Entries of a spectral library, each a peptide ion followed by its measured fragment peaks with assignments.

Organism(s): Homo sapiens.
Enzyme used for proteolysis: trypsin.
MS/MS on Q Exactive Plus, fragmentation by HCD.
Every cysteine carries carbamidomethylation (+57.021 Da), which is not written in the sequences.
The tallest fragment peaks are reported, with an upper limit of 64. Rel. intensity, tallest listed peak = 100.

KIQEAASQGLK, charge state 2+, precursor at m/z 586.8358
84.045 12 imm E-18
84.081 65 imm K-17
86.097 25 imm L/I
87.056 4
97.656 3
101.071 10 imm Q
101.107 6 a1
102.055 5 imm E
110.071 4
111.753 3
112.087 3
129.102 100 y1-18
130.086 11 y1-17
131.081 3
147.113 26 y1
158.093 3
159.077 3
159.113 56
169.134 5
175.119 14
187.107 14
197.165 3
212.103 6 internal-AAS-18
213.086 3
214.192 3 a2
230.114 4 internal-AAS
240.097 4
242.185 4 b2
244.165 4
306.008 3
385.230 3
532.310 5 y5
548.244 4
603.343 4 y6
674.378 12 y7
693.342 4
731.530 6
750.375 17
803.427 10 y8
872.393 5
913.463 5 b9
914.454 13 y9-17
931.474 14 y9
987.425 20
1044.551 12 y10
Match confidence: 0.99

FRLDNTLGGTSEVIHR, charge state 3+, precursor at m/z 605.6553
127.086 37
129.102 100
130.086 21
136.075 42
141.102 8
143.118 7
145.097 47
147.112 38
155.081 7
157.133 9
159.091 7
169.096 7
169.134 6
171.113 9
173.092 53
173.128 69
175.119 63 y1
181.061 6
185.165 28
186.124 12
187.107 8
187.144 16
201.087 7
201.123 40
213.159 14
215.138 7
216.098 62
235.143 8
244.129 6
255.145 34
260.196 7
276.166 17
287.134 21
361.244 7
425.260 17 y3
458.235 8
524.331 8 y4
643.315 43
665.291 19
703.350 6
719.390 7
731.923 8
740.408 20 y6
744.329 9
747.378 44 b6
756.392 9 y14^2
762.345 7
778.371 18
788.412 25
837.451 16
857.432 7
860.461 7 b7
873.469 8
880.457 7 y8-18
881.391 8
898.468 8 y8
925.445 24
938.482 7
955.495 54 y9
966.497 8
974.500 7 b9
996.480 40
1009.510 18
1037.539 27
Match confidence: 0.99

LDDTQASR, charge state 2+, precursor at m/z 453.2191
67.551 5
70.029 1
70.066 4
72.081 9
74.061 1 imm T
84.045 3 imm Q-17
84.081 9
86.097 100 imm L/I
97.729 1
101.071 5 imm Q
102.055 4
106.050 2
110.072 20
126.055 1
129.066 1
129.102 13
130.086 9
136.076 2
147.113 12
166.061 7
171.077 2
173.092 3
175.119 9 y1
181.060 1
183.113 8
189.087 2
199.071 1
201.123 16 a2
209.139 2
220.108 1
229.118 15 b2
234.145 2
237.133 7
260.197 1
262.151 5 y2
327.128 3
330.159 1 y6-18^2
333.187 9 y3
338.181 3
344.145 3 b3
386.166 1
394.174 1
399.713 2
400.210 2
403.684 13
420.734 9
421.234 10
444.219 2
461.247 10 y4
464.237 2
508.759 5
541.243 2
562.294 13 y5
572.785 2
589.306 2
633.295 1
634.286 1
652.273 4
669.297 4
677.320 26 y6
688.370 2
731.788 2
774.326 4
792.349 23 y7
Match confidence: 0.99